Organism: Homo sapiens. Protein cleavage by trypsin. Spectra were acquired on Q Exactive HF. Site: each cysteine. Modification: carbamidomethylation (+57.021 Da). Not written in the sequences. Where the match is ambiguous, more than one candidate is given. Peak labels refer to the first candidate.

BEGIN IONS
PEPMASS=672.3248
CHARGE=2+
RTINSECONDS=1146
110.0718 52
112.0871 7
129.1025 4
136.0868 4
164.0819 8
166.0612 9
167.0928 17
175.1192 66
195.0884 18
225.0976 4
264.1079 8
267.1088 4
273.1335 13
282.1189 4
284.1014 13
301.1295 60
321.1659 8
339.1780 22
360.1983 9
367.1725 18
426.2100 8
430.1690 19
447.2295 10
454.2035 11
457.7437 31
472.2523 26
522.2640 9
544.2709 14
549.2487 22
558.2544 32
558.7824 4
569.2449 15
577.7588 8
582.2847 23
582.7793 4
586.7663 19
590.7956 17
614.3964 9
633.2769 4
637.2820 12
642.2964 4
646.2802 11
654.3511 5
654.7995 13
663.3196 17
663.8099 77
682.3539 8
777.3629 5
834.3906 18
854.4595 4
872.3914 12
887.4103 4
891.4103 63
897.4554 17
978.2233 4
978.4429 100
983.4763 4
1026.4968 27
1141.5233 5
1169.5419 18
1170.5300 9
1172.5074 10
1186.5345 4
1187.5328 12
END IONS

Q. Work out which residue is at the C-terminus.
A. Arginine, symbol R.

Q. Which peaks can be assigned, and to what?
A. 175.1192 = y1, 472.2523 = y4, 457.7437 = y8(2+), 522.2640 = y9(2+), 590.7956 = y10(2+), 301.1295 = b2, 430.1690 = b3, 872.3914 = b7, 1169.5419 = b10, 682.3539 = y6-NH3, 897.4554 = y8-NH3, 1026.4968 = y9-NH3, 582.2847 = y10-NH3(2+), 273.1335 = a2, 663.3196 = p-H2O(2+), 663.8099 = p-NH3(2+), 267.1088 = HE internal, 110.0718 = Imm-H, 112.0871 = Imm-R-NH3

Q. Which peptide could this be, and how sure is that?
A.
#1 YHESQARPAER | high
Probable second peptide in the scan: ATGHSGGGCISQGR [z=2] - 360.1983 = y3, 367.1725 = b4, 447.2295 = y4, 454.2035 = b5, 777.3629 = y7, 834.3906 = y8, 891.4103 = y9, 978.4429 = y10